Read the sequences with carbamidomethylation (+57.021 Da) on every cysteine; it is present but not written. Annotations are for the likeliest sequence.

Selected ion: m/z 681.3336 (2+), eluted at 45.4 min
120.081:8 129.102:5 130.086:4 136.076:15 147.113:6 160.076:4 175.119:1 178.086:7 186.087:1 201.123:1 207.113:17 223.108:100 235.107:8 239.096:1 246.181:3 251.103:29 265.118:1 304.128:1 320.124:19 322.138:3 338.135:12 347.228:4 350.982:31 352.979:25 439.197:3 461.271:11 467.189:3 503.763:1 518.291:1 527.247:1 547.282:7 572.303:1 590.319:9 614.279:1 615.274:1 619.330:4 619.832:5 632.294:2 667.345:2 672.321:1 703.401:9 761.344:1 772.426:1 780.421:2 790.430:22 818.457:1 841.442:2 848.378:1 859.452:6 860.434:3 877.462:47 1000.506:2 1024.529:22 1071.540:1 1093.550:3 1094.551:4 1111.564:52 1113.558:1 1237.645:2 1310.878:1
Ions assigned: 147.113 -> y_1, 246.181 -> y_2, 347.228 -> y_3, 461.271 -> y_4, 590.319 -> y_5, 703.401 -> y_6, 790.430 -> y_7, 877.462 -> y_8, 1024.529 -> y_9, 1111.564 -> y_10, 251.103 -> b_2, 338.135 -> b_3, 129.102 -> y_1-H2O, 130.086 -> y_1-NH3, 572.303 -> y_5-H2O, 772.426 -> y_7-H2O, 859.452 -> y_8-H2O, 860.434 -> y_8-NH3, 503.763 -> y_9-H2O++, 1093.550 -> y_10-H2O, 547.282 -> y_10-H2O++, 320.124 -> b_3-H2O, 467.189 -> b_4-H2O, 223.108 -> a_2, 672.321 -> parent-H2O++, 201.123 -> SL internal, 207.113 -> SF-CO internal, 235.107 -> SF internal, 304.128 -> SFS-H2O internal, 322.138 -> SFS internal, 120.081 -> immonium F, 136.076 -> immonium Y
Assignment: SYSFSSLENTVK, 0.99
Modifications: none; Molecular formula: C60H92N14O22; Intensity explained: 80%; Bonds covered: 10 of 11; Residues the ladder does not order: S1-Y2

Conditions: In terms of species, the sample is from Homo sapiens. MS/MS fragmentation: HCD.